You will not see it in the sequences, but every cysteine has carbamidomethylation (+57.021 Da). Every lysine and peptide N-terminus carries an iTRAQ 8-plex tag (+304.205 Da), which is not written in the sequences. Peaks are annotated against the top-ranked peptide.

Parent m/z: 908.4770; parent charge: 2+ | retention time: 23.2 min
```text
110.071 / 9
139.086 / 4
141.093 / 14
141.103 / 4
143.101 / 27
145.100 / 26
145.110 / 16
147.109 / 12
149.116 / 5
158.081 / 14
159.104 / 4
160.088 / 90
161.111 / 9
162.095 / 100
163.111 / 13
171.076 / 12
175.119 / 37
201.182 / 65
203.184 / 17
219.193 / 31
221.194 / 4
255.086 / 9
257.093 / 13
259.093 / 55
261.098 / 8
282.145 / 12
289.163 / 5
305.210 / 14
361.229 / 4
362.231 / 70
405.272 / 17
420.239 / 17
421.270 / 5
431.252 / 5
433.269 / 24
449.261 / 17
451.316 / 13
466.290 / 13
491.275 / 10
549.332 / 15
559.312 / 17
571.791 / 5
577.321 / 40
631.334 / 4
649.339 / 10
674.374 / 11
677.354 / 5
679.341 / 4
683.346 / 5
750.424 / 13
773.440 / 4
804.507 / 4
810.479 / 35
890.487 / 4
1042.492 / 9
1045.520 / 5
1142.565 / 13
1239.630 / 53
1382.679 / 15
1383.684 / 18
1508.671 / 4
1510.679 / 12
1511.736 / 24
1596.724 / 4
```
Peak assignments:
m/z 175.119: y1+
m/z 305.210: whole tag
m/z 362.231: b1+
m/z 421.270: a2+
m/z 431.252: b2-H2O+
m/z 449.261: b2+
m/z 549.332: a3+
m/z 559.312: b3-H2O+
m/z 571.791: y11++
m/z 577.321: b3+
m/z 674.374: b4+
m/z 677.354: y6+
m/z 1045.520: y10+
m/z 1142.565: y11+
m/z 1239.630: y12+
m/z 1511.736: b13-NH3+
Best match: GSQPPPAAESQSSLR
ID confidence: very strong, 99%
Modifications: only the fixed ones
Elemental formula: C69[13C]7H126N23[15N]O27
Calculated monoisotopic mass: 1814.9429 Da
Mass error: -1.9 ppm
Bonds covered: 7 of 14
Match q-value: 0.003
Observed mass: 1814.939 Da

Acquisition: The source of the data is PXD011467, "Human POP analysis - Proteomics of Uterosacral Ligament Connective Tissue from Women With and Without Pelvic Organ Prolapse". The material is from Homo sapiens. Sample conditions: material: uterosacral ligament connective tissue. For digestion, trypsin was used. MS/MS acquired on Q Exactive.